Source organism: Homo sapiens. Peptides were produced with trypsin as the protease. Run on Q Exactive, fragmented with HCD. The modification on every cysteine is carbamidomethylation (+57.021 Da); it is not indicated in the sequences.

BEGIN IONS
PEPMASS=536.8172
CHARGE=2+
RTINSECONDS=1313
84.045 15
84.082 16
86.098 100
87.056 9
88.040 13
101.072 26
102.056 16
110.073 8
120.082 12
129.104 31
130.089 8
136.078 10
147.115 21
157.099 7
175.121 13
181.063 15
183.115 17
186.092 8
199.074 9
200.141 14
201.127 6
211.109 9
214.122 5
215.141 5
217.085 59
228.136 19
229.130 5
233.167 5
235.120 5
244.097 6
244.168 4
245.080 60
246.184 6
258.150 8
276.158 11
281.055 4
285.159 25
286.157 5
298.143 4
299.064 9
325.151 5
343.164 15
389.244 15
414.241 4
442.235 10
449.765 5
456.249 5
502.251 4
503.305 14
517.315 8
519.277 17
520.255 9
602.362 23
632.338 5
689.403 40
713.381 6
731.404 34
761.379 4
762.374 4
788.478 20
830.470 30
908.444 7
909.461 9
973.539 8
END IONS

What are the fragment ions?
immonium Q-NH3	84.045
immonium L/I	86.098
immonium Q	101.072
a2	129.104
b2	157.099
y1	175.121
b3	285.159
y2-NH3	286.157
int(QVSV)	414.241
y8-H2O(2+)	449.765
y4	503.305
y5	602.362
y6	689.403
y7	788.478
y9	973.539

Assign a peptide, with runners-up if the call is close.
VGQVSVSLQR
Conf.: near certain, 99%

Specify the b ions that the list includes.
b2 and b3.

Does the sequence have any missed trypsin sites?
The peptide contains none.

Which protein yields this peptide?
Integrin alpha-V (ITGAV, P06756), residues 342 to 351.

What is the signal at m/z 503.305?
m/z 503.305 = y4; the last 4 residues (SLQR), charge 1+.